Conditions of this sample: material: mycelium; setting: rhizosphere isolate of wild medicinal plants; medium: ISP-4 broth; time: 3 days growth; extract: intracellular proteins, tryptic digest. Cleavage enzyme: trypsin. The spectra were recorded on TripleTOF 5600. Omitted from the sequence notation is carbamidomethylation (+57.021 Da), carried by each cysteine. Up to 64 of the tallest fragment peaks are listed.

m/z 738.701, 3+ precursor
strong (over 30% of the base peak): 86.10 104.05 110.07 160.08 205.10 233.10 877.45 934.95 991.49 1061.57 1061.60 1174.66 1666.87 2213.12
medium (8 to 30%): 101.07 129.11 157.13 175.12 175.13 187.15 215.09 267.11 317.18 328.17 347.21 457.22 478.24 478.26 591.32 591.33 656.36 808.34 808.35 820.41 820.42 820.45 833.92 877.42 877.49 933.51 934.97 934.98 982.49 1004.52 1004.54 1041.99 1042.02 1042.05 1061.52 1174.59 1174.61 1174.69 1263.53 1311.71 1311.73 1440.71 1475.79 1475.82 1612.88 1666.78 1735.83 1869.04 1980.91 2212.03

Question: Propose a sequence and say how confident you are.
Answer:
1) MTIDSPEEHLGAITQLMATR (99%)

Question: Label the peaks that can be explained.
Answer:
  175.12 y1+
  347.21 y3+
  478.24 y4+
  591.33 y5+
  820.42 y7+
  933.51 y8+
  1004.54 y9+
  1061.57 y10+
  1174.66 y11+
  1311.73 y12+
  656.36 y12++
  1666.87 y15+
  833.92 y15++
  877.45 y16++
  934.97 y17++
  991.49 y18++
  1042.02 y19++
  233.10 b2+
  982.49 y18-H2O++
  215.09 b2-H2O+
  328.17 b3-H2O+
  267.11 internal EH
  86.10 imm. L/I
  101.07 imm. Q
  104.05 imm. M
  110.07 imm. H

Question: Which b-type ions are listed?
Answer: b2.

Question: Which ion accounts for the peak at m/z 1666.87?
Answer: The signal at m/z 1666.87 corresponds to y15+, namely the last 15 residues (PEEHLGAITQLMATR), charge 1+.